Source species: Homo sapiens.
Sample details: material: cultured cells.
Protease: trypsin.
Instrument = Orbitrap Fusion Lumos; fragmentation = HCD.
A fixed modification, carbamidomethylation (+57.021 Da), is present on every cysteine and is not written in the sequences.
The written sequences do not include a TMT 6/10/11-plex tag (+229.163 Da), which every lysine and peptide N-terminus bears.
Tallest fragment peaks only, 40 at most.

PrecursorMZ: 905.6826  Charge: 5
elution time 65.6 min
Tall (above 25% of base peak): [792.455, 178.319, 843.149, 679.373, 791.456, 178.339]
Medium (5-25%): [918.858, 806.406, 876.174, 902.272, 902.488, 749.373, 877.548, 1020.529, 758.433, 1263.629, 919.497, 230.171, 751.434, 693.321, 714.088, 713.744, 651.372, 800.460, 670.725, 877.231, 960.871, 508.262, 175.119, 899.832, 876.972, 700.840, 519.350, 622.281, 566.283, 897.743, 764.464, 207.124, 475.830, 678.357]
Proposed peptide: LKLHSFESHKDEIFQVQWSPHNETILASSGTDR [0.99]
Theoretical neutral mass: 4523.3806 Da
Error: -0.9 ppm
Matched intensity: 44%
Bonds covered: 18 of 32
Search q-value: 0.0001
Species: Homo sapiens
Neutral mass: 4523.377 Da
Stretches of unproven order: L1-H4, F6-D11, W18-S19, N22-E23, S28-D32
Marked peaks: 175.119 -> y1; 230.171 -> cleaved tag; 475.830 -> b4^2; 519.350 -> b5^2; 566.283 -> y11-H2O^2; 622.281 -> y6; 670.725 -> b11^3; 693.321 -> y7; 700.840 -> y13^2; 713.744 -> b12^3; 749.373 -> y14^2; 751.434 -> b13^3; 800.460 -> b14^3; 806.406 -> y8; 843.149 -> b15^3; 876.174 -> b16^3; 902.272 -> precursor-NH3^5; 918.858 -> b17^3; 919.497 -> y9; 1020.529 -> y10; 1263.629 -> y12